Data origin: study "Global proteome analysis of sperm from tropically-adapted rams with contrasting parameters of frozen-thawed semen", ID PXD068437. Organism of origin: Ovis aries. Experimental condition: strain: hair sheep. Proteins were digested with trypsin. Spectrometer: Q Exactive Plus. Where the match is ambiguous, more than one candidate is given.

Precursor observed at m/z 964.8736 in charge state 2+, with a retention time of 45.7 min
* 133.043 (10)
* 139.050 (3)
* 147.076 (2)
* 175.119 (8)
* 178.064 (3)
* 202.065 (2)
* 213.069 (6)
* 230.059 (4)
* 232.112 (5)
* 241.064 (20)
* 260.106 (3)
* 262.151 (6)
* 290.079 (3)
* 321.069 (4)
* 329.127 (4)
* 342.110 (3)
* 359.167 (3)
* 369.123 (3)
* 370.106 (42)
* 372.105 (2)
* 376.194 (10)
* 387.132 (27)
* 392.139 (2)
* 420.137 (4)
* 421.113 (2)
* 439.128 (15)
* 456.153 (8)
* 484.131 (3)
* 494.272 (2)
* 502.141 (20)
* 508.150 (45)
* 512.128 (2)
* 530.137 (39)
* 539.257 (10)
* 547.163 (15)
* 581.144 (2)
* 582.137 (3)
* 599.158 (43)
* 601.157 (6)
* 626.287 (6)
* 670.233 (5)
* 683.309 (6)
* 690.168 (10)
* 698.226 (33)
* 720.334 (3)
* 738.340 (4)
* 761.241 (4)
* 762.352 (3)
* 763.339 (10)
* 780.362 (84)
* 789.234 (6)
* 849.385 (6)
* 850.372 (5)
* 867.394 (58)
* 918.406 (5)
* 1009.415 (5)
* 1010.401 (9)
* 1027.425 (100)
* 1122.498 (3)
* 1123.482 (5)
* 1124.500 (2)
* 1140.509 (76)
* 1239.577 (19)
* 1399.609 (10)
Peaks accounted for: 1027.425 is y(9), 780.362 is y(7), 1140.509 is y(10), 867.394 is y(8), 370.106 is b(3), 530.137 is b(4), 387.132 is internal PEC(+57.02), 502.141 is a(4), 241.064 is b(2), 1239.577 is y(11), 547.163 is internal PEC(+57.02)C(+57.02), 539.257 is y(4), 690.168 is b(5), 133.043 is imm C(cam), 763.339 is y(7)-NH3, 376.194 is y(3), 1399.609 is y(12), 1010.401 is y(9)-NH3, 175.119 is y(1), 213.069 is a(2), 683.309 is y(6), 262.151 is y(2), 789.234 is b(6), 849.385 is y(8)-H2O, 626.287 is y(5), 1009.415 is y(9)-H2O, 850.372 is y(8)-NH3, 232.112 is internal C(+57.02)V-CO, 1123.482 is y(10)-NH3, 761.241 is a(6), 321.069 is internal C(+57.02)C(+57.02), 420.137 is internal C(+57.02)C(+57.02)V, 342.110 is a(3), 290.079 is internal EC(+57.02), 1122.498 is y(10)-H2O, 762.352 is y(7)-H2O, 260.106 is internal C(+57.02)V, 359.167 is y(3)-NH3, 369.123 is internal PEC(+57.02)-H2O, 512.128 is b(4)-H2O
Best hit: C(+39.99)PEC(+57.02)C(+57.02)VIC(+57.02)SPGSYNSR - fair, 75%